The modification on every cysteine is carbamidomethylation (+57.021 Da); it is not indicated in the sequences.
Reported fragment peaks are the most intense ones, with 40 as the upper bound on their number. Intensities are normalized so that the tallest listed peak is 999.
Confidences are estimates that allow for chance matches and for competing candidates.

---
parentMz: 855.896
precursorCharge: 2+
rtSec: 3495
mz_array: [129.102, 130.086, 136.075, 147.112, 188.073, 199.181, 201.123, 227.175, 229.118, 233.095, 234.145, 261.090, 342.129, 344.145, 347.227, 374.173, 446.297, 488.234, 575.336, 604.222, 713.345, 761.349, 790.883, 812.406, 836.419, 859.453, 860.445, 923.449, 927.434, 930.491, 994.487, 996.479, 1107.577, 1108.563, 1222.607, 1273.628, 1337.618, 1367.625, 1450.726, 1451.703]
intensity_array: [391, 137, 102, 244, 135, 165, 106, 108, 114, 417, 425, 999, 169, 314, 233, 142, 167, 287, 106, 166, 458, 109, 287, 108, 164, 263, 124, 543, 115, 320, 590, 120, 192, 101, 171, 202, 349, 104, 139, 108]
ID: MEIDDLASNM[Oxidation]EVISK
Probability correct: 0.99
Close rivals: nothing close
Modified residues: oxidation on M10
Formula: C70H119N17O28S2
Calculated mass: 1709.7852 Da
Organism: Mus musculus
Order not shown by the fragments: M1-E2, N9-M10
Fragment ions:
m/z 261.090: b(2)
m/z 994.487: y(9)
m/z 923.449: y(8)
m/z 234.145: y(2)
m/z 233.095: a(2)
m/z 129.102: y(1)-H2O
m/z 1337.618: y(12)
m/z 930.491: y(9)-CH4SO
m/z 344.145: int(IDD)
m/z 859.453: y(8)-CH4SO
m/z 147.112: y(1)
m/z 347.227: y(3)
m/z 1273.628: y(12)-CH4SO
m/z 1107.577: y(10)
m/z 1222.607: y(11)
m/z 446.297: y(4)
m/z 604.222: b(5)
m/z 836.419: y(7)
m/z 374.173: b(3)
m/z 1450.726: y(13)
m/z 130.086: y(1)-NH3
m/z 229.118: int(ID)
m/z 575.336: y(5)
m/z 201.123: int(IS)

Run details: organism=Mus musculus. The digestion used trypsin. Instrument = Q Exactive HF; fragmentation = HCD.